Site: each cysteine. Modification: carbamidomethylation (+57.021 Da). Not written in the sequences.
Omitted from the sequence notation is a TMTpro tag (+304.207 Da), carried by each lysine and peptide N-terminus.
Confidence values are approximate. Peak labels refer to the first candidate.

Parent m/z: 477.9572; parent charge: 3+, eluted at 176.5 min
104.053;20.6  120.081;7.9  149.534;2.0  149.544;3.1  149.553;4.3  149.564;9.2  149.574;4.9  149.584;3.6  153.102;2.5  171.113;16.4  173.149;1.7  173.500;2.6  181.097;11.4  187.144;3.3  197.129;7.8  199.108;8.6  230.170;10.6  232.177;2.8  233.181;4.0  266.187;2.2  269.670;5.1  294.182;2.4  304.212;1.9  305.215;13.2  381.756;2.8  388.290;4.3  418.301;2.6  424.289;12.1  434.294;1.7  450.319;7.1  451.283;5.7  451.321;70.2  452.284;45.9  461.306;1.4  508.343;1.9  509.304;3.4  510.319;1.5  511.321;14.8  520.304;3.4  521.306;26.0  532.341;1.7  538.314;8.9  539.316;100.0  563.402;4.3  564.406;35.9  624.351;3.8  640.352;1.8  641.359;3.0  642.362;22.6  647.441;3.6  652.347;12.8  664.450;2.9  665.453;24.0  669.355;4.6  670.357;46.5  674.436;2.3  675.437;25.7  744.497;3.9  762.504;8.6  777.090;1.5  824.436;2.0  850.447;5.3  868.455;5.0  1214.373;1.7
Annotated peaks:
| m/z | ion |
|---|---|
| 451.321 | y1 |
| 564.406 | y2 |
| 665.453 | y3 |
| 762.504 | y4 |
| 381.756 | y4 2+ |
| 452.284 | b1 |
| 539.316 | b2 |
| 670.357 | b3 |
| 868.455 | b5 |
| 434.294 | y1-NH3 |
| 647.441 | y3-H2O |
| 744.497 | y4-H2O |
| 521.306 | b2-H2O |
| 652.347 | b3-H2O |
| 850.447 | b5-H2O |
| 424.289 | a1 |
| 511.321 | a2 |
| 642.362 | a3 |
| 171.113 | internal-PT-CO |
| 181.097 | internal-PT-H2O |
| 199.108 | internal-PT |
| 104.053 | immonium M |
| 120.081 | immonium F |
| 305.215 | whole tag |
Rank 1: FSMPTLK 0.99
Elemental formula: C54[13C]14H112N10[15N]4O16S
Cleavages seen: 6 of 6
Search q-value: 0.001
Protein: AHNAK nucleoprotein (Ahnak, E9Q616)

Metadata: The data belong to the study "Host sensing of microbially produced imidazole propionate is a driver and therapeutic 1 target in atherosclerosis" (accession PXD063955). The sample was taken from Mus musculus. The sample was digested using trypsin. Acquisition details: instrument Orbitrap Fusion, fragmentation HCD.